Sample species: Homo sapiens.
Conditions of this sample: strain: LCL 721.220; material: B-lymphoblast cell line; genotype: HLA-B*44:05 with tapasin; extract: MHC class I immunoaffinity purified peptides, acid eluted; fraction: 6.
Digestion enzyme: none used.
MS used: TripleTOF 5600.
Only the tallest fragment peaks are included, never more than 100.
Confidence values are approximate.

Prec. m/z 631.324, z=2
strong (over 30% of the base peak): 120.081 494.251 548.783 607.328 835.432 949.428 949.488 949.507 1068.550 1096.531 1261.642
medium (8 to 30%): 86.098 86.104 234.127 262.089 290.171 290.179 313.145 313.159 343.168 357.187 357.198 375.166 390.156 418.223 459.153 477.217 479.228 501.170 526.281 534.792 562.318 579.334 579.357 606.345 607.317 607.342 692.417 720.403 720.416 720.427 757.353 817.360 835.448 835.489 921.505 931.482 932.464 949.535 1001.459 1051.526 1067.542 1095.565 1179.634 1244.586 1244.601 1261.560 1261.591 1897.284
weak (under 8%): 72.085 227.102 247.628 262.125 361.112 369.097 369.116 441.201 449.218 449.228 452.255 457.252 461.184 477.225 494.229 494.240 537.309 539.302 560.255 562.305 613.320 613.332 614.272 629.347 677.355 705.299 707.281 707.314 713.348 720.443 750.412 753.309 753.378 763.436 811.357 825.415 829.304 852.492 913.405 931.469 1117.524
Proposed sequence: AERHIIDNFF
How sure: very strong
Mods: none | Monoisotopic mass: 1260.6251 Da | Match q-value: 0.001 | From protein: Transcription intermediary factor 1-alpha (TRIM24, O15164) | Protein's organism: Homo sapiens | Neutral mass: 1260.633 Da
Fragment assignments: 313.159: y2; 357.187: b3; 494.251: b4; 607.328: b5; 720.416: b6; 835.448: b7; 418.223: b7(2+); 949.488: b8; 548.783: b9(2+); 477.217: b4-NH3; 931.469: b8-H2O; 932.464: b8-NH3; 579.334: a5; 1261.642: parent; 86.098: imm L/I; 120.081: imm F